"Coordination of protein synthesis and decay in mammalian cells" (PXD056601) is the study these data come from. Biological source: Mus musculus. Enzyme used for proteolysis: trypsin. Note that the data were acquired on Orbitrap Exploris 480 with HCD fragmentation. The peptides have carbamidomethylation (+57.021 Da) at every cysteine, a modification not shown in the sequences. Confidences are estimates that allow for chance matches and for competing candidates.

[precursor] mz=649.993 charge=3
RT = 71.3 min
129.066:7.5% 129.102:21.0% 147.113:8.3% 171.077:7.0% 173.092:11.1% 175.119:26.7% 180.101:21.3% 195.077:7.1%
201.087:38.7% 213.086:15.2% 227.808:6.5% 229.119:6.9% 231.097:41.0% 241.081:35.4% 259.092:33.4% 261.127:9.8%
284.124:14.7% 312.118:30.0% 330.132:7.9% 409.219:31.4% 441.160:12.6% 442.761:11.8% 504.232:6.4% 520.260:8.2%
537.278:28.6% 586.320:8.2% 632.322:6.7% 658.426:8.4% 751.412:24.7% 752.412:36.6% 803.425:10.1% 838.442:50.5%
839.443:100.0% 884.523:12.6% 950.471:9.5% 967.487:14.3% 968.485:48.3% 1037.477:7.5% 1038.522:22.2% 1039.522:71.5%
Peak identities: 175.119 -> y1 +R, 658.426 -> y5, 884.523 -> y7 +PE, 442.761 -> y7 2+, 229.119 -> b2 +LD
Proposed sequence: LDADKYENDPELEKIR - fairly confident
Modified residues: none
Chemical formula: C84H134N22O31
Backbone bonds with an ion: 4 of 15
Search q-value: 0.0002
Protein: Acireductone dioxygenase (Adi1, Q99JT9)
Observed mass: 1946.957 Da
Probable co-eluting peptide: EEAESTLQSFR, charge 2, m/z 648.81; its peaks: 259.092 -> b2, 330.132 -> b3, 409.219 -> y3, 537.278 -> y4, 751.412 -> y6, 838.442 -> y7, 967.487 -> y8, 1038.522 -> y9